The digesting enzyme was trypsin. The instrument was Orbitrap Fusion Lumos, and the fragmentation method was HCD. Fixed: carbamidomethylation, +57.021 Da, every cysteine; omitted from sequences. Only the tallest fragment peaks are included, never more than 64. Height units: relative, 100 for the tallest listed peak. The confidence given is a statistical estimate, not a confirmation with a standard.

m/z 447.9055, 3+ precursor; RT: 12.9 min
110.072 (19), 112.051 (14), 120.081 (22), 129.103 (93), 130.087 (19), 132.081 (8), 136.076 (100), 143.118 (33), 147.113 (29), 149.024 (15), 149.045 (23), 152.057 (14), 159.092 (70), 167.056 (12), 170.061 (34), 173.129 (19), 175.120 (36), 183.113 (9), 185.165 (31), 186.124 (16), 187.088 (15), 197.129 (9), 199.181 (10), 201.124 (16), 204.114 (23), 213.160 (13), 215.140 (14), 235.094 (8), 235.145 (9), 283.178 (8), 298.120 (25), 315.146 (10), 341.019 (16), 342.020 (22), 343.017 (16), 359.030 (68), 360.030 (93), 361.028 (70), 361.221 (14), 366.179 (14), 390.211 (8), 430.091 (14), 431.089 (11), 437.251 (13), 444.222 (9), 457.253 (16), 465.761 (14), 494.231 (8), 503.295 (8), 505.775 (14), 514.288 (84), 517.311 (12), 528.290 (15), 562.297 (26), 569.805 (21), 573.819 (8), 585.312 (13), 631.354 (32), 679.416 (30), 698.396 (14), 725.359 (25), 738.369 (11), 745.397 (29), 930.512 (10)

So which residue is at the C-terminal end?
Arginine [R].

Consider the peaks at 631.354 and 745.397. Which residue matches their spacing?
Subtraction gives 114.043, which matches the residue mass of asparagine (N) (114.043).

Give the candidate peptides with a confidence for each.
* WQPGKNNGVSVR [0.99]

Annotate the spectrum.
159.092 Imm-W
175.120 y1+
283.178 internal-PGK
298.120 b2-NH3+
315.146 b2+
361.221 y3+
437.251 y8++
457.253 y9-NH3++
465.761 y9++
505.775 y10-NH3++
514.288 y10++
517.311 y5+
569.805 y11-NH3++
631.354 y6+
745.397 y7+
930.512 y9+

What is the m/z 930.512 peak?
The identity of the m/z 930.512 peak is y9+: the last 9 residues (GKNNGVSVR), charge 1+.

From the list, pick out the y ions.
y1, y3, y5, y6, y7, y8, y9 and y10.

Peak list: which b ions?
b2.